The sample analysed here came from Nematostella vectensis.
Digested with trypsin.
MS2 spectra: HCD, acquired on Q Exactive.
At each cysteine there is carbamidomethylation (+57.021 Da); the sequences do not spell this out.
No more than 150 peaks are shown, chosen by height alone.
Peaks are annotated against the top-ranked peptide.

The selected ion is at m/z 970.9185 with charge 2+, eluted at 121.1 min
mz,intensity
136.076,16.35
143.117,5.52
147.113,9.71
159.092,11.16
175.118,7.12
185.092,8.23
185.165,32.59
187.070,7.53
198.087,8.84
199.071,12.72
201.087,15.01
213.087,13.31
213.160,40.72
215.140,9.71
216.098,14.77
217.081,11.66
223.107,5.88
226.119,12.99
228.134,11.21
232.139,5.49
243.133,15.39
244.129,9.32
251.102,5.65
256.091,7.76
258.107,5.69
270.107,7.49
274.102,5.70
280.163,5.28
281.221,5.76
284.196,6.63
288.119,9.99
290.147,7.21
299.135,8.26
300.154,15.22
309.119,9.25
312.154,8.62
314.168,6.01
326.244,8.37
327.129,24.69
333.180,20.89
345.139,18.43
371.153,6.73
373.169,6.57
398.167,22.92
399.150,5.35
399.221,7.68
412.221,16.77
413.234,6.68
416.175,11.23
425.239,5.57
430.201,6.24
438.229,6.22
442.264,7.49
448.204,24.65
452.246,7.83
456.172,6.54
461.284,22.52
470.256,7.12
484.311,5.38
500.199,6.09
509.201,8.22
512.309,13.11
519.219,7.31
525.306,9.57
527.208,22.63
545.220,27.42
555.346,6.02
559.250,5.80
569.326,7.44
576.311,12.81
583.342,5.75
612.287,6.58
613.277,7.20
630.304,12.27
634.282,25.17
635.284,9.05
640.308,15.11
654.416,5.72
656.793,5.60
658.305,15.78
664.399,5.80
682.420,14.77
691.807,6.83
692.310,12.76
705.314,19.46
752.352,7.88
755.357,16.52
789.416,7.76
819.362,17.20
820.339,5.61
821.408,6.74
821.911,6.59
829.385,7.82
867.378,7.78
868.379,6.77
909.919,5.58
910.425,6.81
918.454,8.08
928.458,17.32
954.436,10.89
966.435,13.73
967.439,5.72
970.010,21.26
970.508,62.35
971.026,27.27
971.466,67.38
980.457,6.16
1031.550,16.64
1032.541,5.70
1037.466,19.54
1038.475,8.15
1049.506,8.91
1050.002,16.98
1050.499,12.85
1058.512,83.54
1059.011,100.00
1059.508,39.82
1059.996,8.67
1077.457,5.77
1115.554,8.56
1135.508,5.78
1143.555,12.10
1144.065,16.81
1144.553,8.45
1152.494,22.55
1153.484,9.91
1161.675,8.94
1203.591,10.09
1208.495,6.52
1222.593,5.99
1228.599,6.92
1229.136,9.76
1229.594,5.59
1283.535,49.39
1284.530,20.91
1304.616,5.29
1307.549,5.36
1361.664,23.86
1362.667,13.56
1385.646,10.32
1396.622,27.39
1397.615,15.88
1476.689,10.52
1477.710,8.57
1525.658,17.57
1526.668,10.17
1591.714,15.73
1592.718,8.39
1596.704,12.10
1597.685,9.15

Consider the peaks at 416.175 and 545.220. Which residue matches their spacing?
Between the peaks lies a gap of 129.045, matching glutamate (E), for which the residue mass is 129.043.

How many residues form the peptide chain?
A total of 18 residues.

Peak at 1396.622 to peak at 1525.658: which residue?
The residue matching the gap of 129.036 is glutamate (E), residue mass 129.043.

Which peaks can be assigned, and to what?
333.18,y3 +KEG
448.20,y4 +D
634.28,y5 +W
705.31,y6 +A
819.36,y7 +N
966.44,y8 +F
1037.47,y9 +A
1152.49,y10 +D
1283.54,y11 +M
1396.62,y12 +I
1525.66,y13 +E
1596.70,y14 +A
216.10,b3 +AGS
345.14,b4 +E
416.18,b5 +A
545.22,b6 +E
658.31,b7 +I
1307.55,b13
187.07,y2-H2O
198.09,b3-H2O
327.13,b4-H2O
398.17,b5-H2O
527.21,b6-H2O
630.30,a7
256.09,internal GSE-H2O
270.11,internal SEA-H2O
274.10,internal GSE
288.12,internal SEA
314.17,internal AEI
373.17,internal DKE
559.25,internal WDKE
159.09,Imm-W
635.28,y5 M+1
967.44,y8 M+1
1038.48,y9 M+1
1284.53,y11 M+1
1397.62,y12 M+1
1526.67,y13 M+1

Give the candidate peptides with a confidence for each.
AGSEAEIMDAFNAWDKEG
Confidence: 99%

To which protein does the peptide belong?
EF-hand domain-containing protein (NEMVEDRAFT_v1g247005, A7SRU9), residues 75 to 92.